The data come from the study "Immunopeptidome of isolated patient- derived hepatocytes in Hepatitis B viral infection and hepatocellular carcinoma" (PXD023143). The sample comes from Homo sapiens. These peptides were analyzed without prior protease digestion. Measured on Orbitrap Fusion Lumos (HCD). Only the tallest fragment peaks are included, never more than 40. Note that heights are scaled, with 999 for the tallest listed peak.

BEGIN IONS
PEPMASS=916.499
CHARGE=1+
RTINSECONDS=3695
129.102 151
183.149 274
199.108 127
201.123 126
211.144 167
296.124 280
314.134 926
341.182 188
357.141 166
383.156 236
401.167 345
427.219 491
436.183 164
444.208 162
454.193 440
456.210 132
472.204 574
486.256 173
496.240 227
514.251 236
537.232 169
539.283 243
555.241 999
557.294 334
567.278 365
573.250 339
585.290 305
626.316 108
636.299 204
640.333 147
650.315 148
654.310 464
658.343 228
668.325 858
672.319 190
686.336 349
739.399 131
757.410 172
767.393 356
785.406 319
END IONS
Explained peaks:
m/z 211.144: b2 +LP
m/z 427.219: b4 +TD
m/z 514.251: b5 +S
m/z 585.290: b6 +A
m/z 686.336: b7 +T
m/z 785.406: b8 +V
m/z 496.240: b5-H2O
m/z 567.278: b6-H2O
m/z 668.325: b7-H2O
m/z 767.393: b8-H2O
m/z 183.149: a2
m/z 486.256: a5
m/z 557.294: a6
m/z 658.343: a7
m/z 757.410: a8
m/z 296.124: internal PTD-H2O
m/z 314.134: internal PTD
m/z 401.167: internal PTDS
m/z 472.204: internal PTDSA
m/z 573.250: internal PTDSAT
Match: LPTDSATVL - 0.99
Mods: none
Formula: C40H69N9O15
Theoretical neutral mass: 915.4913 Da
Matched intensity: 61%
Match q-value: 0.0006
Organism: Homo sapiens
Neutral mass: 915.492 Da